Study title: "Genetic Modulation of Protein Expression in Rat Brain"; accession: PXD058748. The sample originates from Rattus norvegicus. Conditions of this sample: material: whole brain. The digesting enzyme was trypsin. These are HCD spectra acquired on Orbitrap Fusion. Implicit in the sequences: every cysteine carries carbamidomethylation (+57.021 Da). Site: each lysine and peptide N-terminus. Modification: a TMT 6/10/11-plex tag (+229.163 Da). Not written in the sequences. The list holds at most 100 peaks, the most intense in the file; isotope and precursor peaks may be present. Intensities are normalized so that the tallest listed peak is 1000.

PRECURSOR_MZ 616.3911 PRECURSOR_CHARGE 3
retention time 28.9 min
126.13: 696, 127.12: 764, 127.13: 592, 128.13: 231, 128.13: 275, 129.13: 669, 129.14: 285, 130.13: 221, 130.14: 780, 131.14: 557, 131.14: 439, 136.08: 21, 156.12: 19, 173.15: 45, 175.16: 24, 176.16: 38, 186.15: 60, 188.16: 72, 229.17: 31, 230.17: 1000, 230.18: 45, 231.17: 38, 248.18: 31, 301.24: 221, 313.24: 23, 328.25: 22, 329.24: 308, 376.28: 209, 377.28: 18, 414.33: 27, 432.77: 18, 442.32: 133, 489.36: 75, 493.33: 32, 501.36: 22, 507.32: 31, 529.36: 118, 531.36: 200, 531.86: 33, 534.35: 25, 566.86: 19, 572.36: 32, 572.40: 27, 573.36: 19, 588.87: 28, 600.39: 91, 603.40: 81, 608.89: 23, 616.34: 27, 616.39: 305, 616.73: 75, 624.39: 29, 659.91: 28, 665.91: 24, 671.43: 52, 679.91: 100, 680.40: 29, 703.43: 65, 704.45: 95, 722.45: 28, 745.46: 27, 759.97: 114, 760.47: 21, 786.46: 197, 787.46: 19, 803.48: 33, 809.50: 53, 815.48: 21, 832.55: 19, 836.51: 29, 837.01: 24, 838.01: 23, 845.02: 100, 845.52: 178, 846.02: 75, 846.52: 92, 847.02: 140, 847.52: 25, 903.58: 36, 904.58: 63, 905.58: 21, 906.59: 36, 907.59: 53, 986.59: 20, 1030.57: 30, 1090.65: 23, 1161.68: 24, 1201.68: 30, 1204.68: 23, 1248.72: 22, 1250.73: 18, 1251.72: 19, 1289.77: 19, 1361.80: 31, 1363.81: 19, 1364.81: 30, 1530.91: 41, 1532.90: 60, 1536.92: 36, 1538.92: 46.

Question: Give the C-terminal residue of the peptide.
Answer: Residue: lysine (K).

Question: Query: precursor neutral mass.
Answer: The value is 1846.151 Da, the product of (m/z − 1.00728) and 3.

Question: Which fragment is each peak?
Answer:
126.13 tag reporter
127.12 tag reporter
127.13 tag reporter
128.13 tag reporter
128.13 tag reporter
129.13 tag reporter
129.14 tag reporter
130.13 tag reporter
130.14 tag reporter
131.14 tag reporter
131.14 tag reporter
230.17 intact tag
231.17 intact tag isotope
301.24 a1
329.24 b1
376.28 y1
377.28 y1 isotope
414.33 a2
442.32 b2
489.36 y2
501.36 a3
529.36 b3
531.36 y5++
531.86 y5++ isotope
572.36 b7++
572.40 a4
573.36 int KTN
588.87 y6++
600.39 b4
603.40 y3
616.39 precursor+++
616.73 precursor+++ isotope
624.39 y7++
659.91 y8++
671.43 b5
679.91 b9++
680.40 b9++ isotope
703.43 y9++
704.45 y4
759.97 y10++
760.47 y10++ isotope
786.46 b6
787.46 b6 isotope

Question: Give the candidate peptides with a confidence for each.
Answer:
#1 VLSAADKTNIK - very strong